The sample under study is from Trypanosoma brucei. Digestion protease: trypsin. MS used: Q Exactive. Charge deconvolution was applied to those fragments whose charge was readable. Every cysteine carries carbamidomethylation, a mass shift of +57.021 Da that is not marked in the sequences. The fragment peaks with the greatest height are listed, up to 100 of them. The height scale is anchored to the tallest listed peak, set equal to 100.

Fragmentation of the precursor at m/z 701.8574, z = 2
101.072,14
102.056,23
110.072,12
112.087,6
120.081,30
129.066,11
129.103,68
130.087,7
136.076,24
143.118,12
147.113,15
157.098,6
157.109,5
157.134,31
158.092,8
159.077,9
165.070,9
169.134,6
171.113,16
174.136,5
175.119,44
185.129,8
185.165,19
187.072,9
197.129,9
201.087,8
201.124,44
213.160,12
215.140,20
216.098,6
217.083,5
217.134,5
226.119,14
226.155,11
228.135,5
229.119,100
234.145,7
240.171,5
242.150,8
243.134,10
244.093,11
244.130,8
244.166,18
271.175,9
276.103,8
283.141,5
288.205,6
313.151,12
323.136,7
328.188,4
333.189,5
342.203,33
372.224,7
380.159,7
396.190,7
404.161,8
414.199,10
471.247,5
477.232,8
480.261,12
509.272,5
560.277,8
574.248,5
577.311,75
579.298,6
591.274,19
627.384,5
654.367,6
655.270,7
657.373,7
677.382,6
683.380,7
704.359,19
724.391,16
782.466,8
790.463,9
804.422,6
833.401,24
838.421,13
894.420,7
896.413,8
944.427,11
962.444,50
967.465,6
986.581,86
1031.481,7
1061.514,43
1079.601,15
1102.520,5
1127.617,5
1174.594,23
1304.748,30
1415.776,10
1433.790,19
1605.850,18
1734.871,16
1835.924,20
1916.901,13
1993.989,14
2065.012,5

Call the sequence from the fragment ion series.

The precursor, m/z 701.8574 with charge state 2+, has neutral mass 1401.700 Da.

y-ion ladder, read starting at the C-terminus, from H2O plus a proton (19.018):
y1 147.113: +128.095 = K
y2 234.145: +87.032 = S
y4 477.232: +243.087 = a gap, perhaps D + Q, or E + N, or G + W
y5 591.274: +114.042 = N
y6 704.359: +113.085 = L/I
y7 833.401: +129.042 = E
y8 962.444: +129.043 = E
y9 1061.514: +99.070 = V
y10 1174.594: +113.080 = L/I
The whole peptide (MH+) lies 228.11 above the last y ion, matching a gap, perhaps D + L/I, or E + V

b series (read from the N-terminus; start 1.007, a proton):
b2 229.119: +228.112 = a gap, perhaps D + L/I, or E + V, or M + P
b3 342.203: +113.084 = L/I

These steps get as far as [228.112]LVEELN[243.087]SK, leaving the gaps open. Any L could be I.

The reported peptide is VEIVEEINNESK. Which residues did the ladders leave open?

- VE: calculated 228.111, observed 228.112
- NE: calculated 243.086, observed 243.087
The peptide's calculated mass is 1401.699 Da.

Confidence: very strong
Ion assignments: 147.113: y1 | 234.145: y2 | 477.232: y4 | 591.274: y5 | 704.359: y6 | 833.401: y7 | 962.444: y8 | 1061.514: y9 | 1174.594: y10 | 229.119: b2 | 342.203: b3 | 129.103: y1-H2O | 130.087: y1-NH3 | 574.248: y5-NH3 | 944.427: y8-H2O | 201.124: a2 | 471.247: int EIVE | 102.056: Imm-E